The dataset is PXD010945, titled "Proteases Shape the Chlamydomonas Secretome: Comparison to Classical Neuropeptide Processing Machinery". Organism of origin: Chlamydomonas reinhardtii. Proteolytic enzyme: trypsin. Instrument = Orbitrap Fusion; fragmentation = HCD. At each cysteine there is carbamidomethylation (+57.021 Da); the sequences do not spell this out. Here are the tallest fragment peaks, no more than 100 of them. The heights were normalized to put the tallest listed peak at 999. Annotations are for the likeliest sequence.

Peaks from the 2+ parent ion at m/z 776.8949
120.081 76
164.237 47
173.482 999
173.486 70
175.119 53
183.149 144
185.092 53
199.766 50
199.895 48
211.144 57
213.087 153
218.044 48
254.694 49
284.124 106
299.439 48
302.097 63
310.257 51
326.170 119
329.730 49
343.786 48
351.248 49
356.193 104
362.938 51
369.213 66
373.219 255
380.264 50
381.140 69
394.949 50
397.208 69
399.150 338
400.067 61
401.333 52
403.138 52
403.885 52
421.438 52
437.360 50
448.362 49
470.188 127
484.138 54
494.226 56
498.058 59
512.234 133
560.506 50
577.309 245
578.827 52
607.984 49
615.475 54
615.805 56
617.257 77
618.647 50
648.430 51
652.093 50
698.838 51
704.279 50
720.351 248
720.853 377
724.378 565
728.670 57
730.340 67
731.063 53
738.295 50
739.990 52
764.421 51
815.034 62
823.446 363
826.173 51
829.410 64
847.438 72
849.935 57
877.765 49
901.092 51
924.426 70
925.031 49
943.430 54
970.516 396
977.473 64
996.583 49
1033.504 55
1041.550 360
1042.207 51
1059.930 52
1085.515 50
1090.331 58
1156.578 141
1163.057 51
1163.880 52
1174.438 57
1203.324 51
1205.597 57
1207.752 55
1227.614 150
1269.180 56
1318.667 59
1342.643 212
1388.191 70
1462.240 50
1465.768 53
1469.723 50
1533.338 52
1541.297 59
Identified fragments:
- 175.12: y1 +R
- 373.22: y3 +PT
- 577.31: y5 +GF
- 724.38: y6 +F
- 823.45: y7 +V
- 970.52: y8 +F
- 1041.55: y9 +A
- 1156.58: y10 +D
- 1227.61: y11 +A
- 1342.64: y12 +D
- 720.35: y13^2 +P
- 211.14: b2 +LP
- 326.17: b3 +D
- 397.21: b4 +A
- 512.23: b5 +D
- 730.34: b7 +AF
- 829.41: b8 +V
- 1033.50: b10 +FG
- 356.19: y3-NH3
- 494.23: b5-H2O
- 183.15: a2
- 369.21: a4
- 284.12: internal-PDA
- 302.10: internal-DAD
- 399.15: internal-PDAD
- 470.19: internal-PDADA
- 617.26: internal-PDADAF
- 120.08: immonium F
- 720.85: y13^2 13C
Peptide call: LPDADAFVFGFPTR
ID confidence: high
Could also be: none in contention
Formula: C74H105N17O20
Mass error: +2.0 ppm
Source protein: NAD(P)H dehydrogenase (quinone) (CHLRE_10g456000v5, A8I0H0)
Location: 145-158
Residues whose order the peaks leave open: P12-T13